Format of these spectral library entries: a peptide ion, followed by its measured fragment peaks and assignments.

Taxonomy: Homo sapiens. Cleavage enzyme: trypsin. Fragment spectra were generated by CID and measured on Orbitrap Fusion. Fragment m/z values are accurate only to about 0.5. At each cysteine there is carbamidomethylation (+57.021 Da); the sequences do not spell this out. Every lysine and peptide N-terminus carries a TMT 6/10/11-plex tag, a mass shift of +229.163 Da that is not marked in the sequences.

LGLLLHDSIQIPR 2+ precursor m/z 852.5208
376.39 14
400.23 14 b2
456.77 100
513.29 26 y4 or b3
590.20 17
626.35 23 y5 or b4
643.32 19
644.24 13
660.45 22 b10++
697.06 13
713.43 72 y6
731.95 23
739.44 39 b5
747.50 25
753.46 23
793.48 15
797.83 13
801.89 22
812.36 20
817.09 18
819.92 19
823.55 20
829.49 35
833.16 13
834.56 27
835.69 22
839.56 30
840.54 53
842.11 48
843.76 50 prec-H2O++
855.70 25
875.40 25
907.92 21
909.60 15
910.67 16
923.04 16
931.59 14
934.22 18
953.01 25
965.61 35 y8
967.43 17
972.06 16
978.32 17
984.29 21
987.44 12
991.59 67 b7
999.84 13
1009.15 27
1011.18 13
1015.43 14
1025.11 12
1045.64 13
1078.64 49 y9
1116.11 90
1116.85 42
1121.64 16
1130.79 27
1141.75 13
1159.00 28
1169.49 13
1191.78 23 b9 or y10
1322.85 12
1361.93 24 y12
1432.98 16 b11
Estimated probability: 99%

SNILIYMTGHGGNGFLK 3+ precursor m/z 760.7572
376.21 33 y1
416.24 10
489.35 27 y2
521.04 12
530.07 33 y8++
540.86 11
558.62 10 y9++
579.28 14
609.05 10 y10++
657.47 20 b4
666.64 50
680.36 18 b10++
681.04 30
692.43 18
693.51 28 y4
694.48 16 y4 iso1
709.20 44 b11++
713.29 13
737.70 26 b12++
738.56 19
739.58 19
740.78 10
743.45 20
744.75 10
746.22 18
748.90 45
752.08 11
755.23 100
770.58 39 b5
771.54 16 b5 iso1
783.85 10
794.74 36 b13++
807.50 12 y5
812.69 10 y13++
823.04 21 b14++
829.27 10
830.66 19
851.37 18
864.50 27 y6
865.51 15 y6 iso1
889.28 12
896.82 28 b15++
921.65 89 y7
922.56 35 y7 iso1
933.62 28 b6
943.53 19
952.84 13
953.60 15
983.35 11
1026.55 13
1053.91 10
1058.67 14 y8
1062.76 24
1063.80 30
1064.64 20
1065.66 11
1106.63 20
1165.68 13 b8
1205.67 15
1222.76 18 b9
1223.74 12 b9 iso1
1364.85 12
1365.91 16
1366.95 14
Estimated probability: 99%